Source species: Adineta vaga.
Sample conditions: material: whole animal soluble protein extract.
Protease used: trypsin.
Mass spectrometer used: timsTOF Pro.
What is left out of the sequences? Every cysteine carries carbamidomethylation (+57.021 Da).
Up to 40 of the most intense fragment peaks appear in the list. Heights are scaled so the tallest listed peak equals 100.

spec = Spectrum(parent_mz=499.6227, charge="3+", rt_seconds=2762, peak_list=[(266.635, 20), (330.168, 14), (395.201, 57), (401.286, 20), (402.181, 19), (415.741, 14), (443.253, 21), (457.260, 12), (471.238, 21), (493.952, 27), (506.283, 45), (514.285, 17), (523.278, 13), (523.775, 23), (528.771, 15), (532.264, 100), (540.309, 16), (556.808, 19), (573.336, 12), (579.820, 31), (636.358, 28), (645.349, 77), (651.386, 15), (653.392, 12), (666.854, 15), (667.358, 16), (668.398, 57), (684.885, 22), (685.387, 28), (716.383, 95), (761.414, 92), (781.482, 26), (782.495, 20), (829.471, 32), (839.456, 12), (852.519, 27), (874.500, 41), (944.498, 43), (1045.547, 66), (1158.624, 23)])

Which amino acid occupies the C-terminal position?
The residue is arginine (R).

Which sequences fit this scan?
KPLITDLALHYGR, probability 99%

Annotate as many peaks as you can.
y4 2+ at 266.635 | int ITD at 330.168 | y3 at 395.201 | int LITD at 443.253 | int LHYG at 471.238 | precursor-NH3 3+ at 493.952 | y9 2+ at 523.278 | y4 at 532.264 | y10 2+ at 579.820 | y11 2+ at 636.358 | y5 at 645.349 | int PLITDL at 653.392 | b6 at 668.398 | y12 2+ at 684.885 | y12 2+ 13C at 685.387 | y6 at 716.383 | b7 at 781.482 | y7 at 829.471 | b8 at 852.519 | y8 at 944.498 | y9 at 1045.547 | y10 at 1158.624

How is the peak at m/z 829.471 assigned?
The signal at m/z 829.471 is annotated y7: the last 7 residues (LALHYGR), charge 1+.